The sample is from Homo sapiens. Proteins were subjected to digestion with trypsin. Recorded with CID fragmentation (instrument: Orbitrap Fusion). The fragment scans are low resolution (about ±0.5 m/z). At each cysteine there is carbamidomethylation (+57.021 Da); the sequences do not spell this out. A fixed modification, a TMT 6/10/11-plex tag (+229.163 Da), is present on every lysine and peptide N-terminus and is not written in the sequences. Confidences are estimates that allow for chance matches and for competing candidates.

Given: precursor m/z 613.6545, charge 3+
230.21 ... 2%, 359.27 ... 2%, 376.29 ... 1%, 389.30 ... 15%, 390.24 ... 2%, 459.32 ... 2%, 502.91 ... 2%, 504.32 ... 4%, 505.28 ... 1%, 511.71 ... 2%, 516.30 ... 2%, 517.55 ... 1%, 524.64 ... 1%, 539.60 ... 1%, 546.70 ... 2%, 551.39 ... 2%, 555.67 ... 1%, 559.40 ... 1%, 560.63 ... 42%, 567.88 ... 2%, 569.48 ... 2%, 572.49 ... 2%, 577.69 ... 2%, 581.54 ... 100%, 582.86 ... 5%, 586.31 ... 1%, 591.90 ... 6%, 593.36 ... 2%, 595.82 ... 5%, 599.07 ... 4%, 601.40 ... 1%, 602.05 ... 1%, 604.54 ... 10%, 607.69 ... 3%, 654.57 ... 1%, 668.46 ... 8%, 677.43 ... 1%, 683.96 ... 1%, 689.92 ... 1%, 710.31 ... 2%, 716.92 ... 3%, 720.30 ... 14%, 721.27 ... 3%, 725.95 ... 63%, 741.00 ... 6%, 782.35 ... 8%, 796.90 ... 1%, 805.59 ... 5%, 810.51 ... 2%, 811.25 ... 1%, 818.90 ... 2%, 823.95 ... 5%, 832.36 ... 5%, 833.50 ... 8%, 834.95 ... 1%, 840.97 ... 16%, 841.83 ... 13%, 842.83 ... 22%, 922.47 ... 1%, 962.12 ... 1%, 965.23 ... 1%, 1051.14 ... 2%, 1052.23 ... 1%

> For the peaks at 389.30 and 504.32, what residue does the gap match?
With a residue mass of 115.03, aspartate (D) matches the gap of 115.02.

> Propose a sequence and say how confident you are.
EGGSKSDSEDITR
Est. probability: 99%

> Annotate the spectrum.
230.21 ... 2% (unassigned), 359.27 ... 2% (b1), 376.29 ... 1% (unassigned), 389.30 ... 15% (y3), 390.24 ... 2% (y3 13C), 459.32 ... 2% (b5^2), 502.91 ... 2% (b6^2), 504.32 ... 4% (y4), 505.28 ... 1% (y4 13C), 511.71 ... 2% (unassigned), 516.30 ... 2% (unassigned), 517.55 ... 1% (unassigned), 524.64 ... 1% (unassigned), 539.60 ... 1% (unassigned), 546.70 ... 2% (unassigned), 551.39 ... 2% (unassigned), 555.67 ... 1% (unassigned), 559.40 ... 1% (unassigned), 560.63 ... 42% (b7^2), 567.88 ... 2% (unassigned), 569.48 ... 2% (unassigned), 572.49 ... 2% (unassigned), 577.69 ... 2% (unassigned), 581.54 ... 100% (unassigned), 582.86 ... 5% (unassigned), 586.31 ... 1% (unassigned), 591.90 ... 6% (unassigned), 593.36 ... 2% (unassigned), 595.82 ... 5% (unassigned), 599.07 ... 4% (unassigned), 601.40 ... 1% (unassigned), 602.05 ... 1% (unassigned), 604.54 ... 10% (unassigned), 607.69 ... 3% (p-18^3), 654.57 ... 1% (unassigned), 668.46 ... 8% (b9^2), 677.43 ... 1% (unassigned), 683.96 ... 1% (unassigned), 689.92 ... 1% (unassigned), 710.31 ... 2% (unassigned), 716.92 ... 3% (b10-18^2), 720.30 ... 14% (y6), 721.27 ... 3% (y6 13C), 725.95 ... 63% (b10^2), 741.00 ... 6% (y12^2), 782.35 ... 8% (b11^2), 796.90 ... 1% (unassigned), 805.59 ... 5% (unassigned), 810.51 ... 2% (unassigned), 811.25 ... 1% (unassigned), 818.90 ... 2% (unassigned), 823.95 ... 5% (b12-18^2), 832.36 ... 5% (unassigned), 833.50 ... 8% (unassigned), 834.95 ... 1% (unassigned), 840.97 ... 16% (unassigned), 841.83 ... 13% (unassigned), 842.83 ... 22% (unassigned), 922.47 ... 1% (unassigned), 962.12 ... 1% (unassigned), 965.23 ... 1% (unassigned), 1051.14 ... 2% (unassigned), 1052.23 ... 1% (unassigned)

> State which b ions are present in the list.
b1, b5, b6, b7, b9, b10 and b11.

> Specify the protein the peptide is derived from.
Homeobox protein Meis1 (MEIS1, O00470), residues 191 to 203.